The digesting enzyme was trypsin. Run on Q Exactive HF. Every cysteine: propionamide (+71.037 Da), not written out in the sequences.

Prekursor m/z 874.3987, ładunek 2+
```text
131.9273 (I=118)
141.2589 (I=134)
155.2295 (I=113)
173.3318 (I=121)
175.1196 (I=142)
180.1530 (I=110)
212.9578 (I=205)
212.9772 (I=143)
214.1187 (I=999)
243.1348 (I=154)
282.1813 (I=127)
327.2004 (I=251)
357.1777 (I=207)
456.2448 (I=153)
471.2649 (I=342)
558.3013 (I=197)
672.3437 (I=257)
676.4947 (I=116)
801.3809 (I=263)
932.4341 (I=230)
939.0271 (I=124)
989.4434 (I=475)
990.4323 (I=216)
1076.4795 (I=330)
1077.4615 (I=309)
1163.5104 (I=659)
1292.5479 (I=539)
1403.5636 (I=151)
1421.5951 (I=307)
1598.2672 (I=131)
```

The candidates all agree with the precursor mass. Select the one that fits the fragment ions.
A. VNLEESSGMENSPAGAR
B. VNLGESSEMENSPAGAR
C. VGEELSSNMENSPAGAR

VNLEESSGMENSPAGAR, labeled A.

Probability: 0.99
Labelled peaks: 214.1187 b2 | 1163.5104 y12 | 1292.5479 y13 | 989.4434 y10 | 471.2649 y5 | 1076.4795 y11 | 1421.5951 y14 | 801.3809 y8 | 672.3437 y7 | 327.2004 b3 | 932.4341 y9 | 357.1777 internal-NLE | 558.3013 y6 | 243.1348 internal-LE | 456.2448 b4 | 1403.5636 y14-H2O | 175.1196 y1